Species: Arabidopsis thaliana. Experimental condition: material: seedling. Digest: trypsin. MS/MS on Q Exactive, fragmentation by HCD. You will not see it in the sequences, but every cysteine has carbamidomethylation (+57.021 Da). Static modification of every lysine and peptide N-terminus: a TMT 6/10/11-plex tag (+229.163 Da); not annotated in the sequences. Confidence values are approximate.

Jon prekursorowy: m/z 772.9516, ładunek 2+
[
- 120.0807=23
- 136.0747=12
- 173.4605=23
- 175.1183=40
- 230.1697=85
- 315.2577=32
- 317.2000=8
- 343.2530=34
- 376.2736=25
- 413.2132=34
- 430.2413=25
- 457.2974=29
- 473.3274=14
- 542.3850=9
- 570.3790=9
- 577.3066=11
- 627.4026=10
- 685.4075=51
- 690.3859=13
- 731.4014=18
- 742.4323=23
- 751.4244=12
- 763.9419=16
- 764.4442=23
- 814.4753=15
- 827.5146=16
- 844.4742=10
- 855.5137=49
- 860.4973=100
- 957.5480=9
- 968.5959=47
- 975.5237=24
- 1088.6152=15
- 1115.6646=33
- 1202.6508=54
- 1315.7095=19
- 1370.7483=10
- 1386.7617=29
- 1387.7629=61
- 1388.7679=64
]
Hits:
1. INIDGLLFPSAR [secure]
Modifications: only the fixed ones
Order not fixed by the main ion series: P9-A11
Peak identities:
m/z 120.0807: imm(F)
m/z 175.1183: y1+
m/z 230.1697: intact tag
m/z 315.2577: a1+
m/z 343.2530: b1+
m/z 413.2132: y4-NH3+
m/z 430.2413: y4+
m/z 457.2974: b2+
m/z 542.3850: a3+
m/z 570.3790: b3+
m/z 577.3066: y5+
m/z 685.4075: b4+
m/z 690.3859: y6+
m/z 742.4323: b5+
m/z 763.9419: precursor-H2O++
m/z 764.4442: precursor-NH3++
m/z 827.5146: a6+
m/z 855.5137: b6+
m/z 860.4973: y8+
m/z 968.5959: b7+
m/z 975.5237: y9+
m/z 1088.6152: y10+
m/z 1115.6646: b8+
m/z 1202.6508: y11+